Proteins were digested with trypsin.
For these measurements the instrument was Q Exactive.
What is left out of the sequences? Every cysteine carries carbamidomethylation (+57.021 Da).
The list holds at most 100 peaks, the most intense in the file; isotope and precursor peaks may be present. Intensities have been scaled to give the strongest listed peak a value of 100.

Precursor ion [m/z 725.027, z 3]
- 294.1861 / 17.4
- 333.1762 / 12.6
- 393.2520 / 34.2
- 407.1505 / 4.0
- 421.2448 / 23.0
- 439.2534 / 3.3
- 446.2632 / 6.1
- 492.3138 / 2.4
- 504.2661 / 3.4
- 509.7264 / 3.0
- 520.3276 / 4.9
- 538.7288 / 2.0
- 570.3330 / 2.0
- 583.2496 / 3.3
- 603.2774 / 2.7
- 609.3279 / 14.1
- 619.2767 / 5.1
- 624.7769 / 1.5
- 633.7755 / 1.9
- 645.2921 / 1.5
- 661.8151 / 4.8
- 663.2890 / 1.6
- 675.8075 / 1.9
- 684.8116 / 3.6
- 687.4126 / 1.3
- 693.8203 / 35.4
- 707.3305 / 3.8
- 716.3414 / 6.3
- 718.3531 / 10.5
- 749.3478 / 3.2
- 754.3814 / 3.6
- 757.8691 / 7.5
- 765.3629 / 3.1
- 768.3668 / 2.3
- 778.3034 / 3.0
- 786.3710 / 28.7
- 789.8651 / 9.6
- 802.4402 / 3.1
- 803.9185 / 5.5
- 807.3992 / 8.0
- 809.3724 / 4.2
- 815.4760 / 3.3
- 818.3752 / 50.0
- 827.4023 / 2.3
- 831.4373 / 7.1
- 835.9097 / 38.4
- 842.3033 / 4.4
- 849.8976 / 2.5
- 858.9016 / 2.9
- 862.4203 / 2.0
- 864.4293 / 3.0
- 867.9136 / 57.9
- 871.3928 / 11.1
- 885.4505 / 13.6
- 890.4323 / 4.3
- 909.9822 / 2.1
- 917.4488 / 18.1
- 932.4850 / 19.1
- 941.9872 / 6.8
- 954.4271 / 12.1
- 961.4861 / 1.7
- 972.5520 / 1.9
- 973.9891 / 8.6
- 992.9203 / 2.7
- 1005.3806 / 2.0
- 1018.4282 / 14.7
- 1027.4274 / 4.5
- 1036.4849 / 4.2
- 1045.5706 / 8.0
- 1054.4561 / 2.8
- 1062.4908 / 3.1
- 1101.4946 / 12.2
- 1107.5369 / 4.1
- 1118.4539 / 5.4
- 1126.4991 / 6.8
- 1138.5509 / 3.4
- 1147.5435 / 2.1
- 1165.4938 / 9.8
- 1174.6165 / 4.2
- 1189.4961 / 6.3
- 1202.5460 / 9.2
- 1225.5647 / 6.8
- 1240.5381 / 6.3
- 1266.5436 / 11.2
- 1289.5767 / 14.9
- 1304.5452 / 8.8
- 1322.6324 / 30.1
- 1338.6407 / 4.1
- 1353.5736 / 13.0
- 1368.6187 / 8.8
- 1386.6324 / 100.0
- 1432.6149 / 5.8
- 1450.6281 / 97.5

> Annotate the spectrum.
y3 333.1762, y4 446.2632, y5 609.3279, y7 871.3928, y8 1018.4282, y9 1165.4938, y9++ 583.2496, y10 1266.5436, y10++ 633.7755, y11 1353.5736, y12 1450.6281, y13++ 789.8651, y14++ 818.3752, y15++ 867.9136, y16++ 917.4488, y17++ 973.9891, b4 439.2534, y6-NH3 707.3305, y8-CH4SO 954.4271, y9-CH4SO 1101.4946, y10-CH4SO 1202.5460, y10-H2O++ 624.7769, y11-CH4SO 1289.5767, y12-CH4SO 1386.6324, y12-H2O 1432.6149, y13-CH4SO++ 757.8691, y14-H2O++ 809.3724, y15-CH4SO++ 835.9097, y15-H2O++ 858.9016, y16-CH4SO++ 885.4505, y17-CH4SO++ 941.9872, b4-H2O 421.2448

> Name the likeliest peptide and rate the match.
  EPLVVGKPSTFM[Oxidation]M[Oxidation]DYLADK | 99%

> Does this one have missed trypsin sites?
Zero.

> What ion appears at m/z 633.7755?
What appears at m/z 633.7755 is y10++, namely the last 10 residues (TFMMDYLADK), charge 2+.

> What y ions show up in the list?
y3, y4, y5, y7, y8, y9, y10, y11, y12, y13, y14, y15, y16 and y17.

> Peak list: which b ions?
b4.